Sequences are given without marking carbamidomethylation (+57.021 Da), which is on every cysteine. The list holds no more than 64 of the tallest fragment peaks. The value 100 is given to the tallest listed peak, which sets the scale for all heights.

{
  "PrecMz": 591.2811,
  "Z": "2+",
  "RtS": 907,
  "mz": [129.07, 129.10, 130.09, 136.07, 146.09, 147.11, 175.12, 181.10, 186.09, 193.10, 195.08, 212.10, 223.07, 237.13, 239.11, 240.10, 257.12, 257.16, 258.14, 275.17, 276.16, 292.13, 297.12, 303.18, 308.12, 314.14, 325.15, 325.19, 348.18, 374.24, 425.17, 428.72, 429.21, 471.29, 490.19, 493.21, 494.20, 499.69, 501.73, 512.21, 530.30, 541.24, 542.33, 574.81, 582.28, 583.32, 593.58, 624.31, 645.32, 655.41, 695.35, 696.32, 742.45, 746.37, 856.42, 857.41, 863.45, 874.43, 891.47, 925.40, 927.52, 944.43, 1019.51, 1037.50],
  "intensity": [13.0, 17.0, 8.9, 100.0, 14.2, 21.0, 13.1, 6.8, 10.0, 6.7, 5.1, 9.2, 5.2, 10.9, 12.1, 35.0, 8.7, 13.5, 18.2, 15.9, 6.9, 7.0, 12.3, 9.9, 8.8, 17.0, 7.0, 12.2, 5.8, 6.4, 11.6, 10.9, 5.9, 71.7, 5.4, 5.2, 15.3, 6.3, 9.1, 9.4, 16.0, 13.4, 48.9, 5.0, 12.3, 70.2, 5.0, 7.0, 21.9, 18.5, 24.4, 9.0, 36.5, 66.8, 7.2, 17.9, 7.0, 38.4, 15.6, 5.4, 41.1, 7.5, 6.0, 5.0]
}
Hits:
- SGYQTDNLQR (99%)
Mods: none
Elemental formula: C48H76N16O19
Calculated monoisotopic mass: 1180.5473 Da
Bonds covered: 7 of 9
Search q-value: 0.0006
Precursor neutral mass: 1180.548 Da
Order not fixed by the main ion series: S1-G2, N7-L8
Identified fragments:
  175.12 y1+
  303.18 y2+
  530.30 y4+
  645.32 y5+
  746.37 y6+
  874.43 y7+
  1037.50 y8+
  308.12 b3+
  856.42 y7-H2O+
  857.41 y7-NH3+
  428.72 y7-H2O++
  429.21 y7-NH3++
  582.28 parent-H2O++
  136.07 imm. Y

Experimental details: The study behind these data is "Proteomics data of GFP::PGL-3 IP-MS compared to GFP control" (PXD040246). Organism: Caenorhabditis elegans. Protein cleavage by trypsin. The mass spectrometer used was Orbitrap Exploris 480, with HCD as the fragmentation method.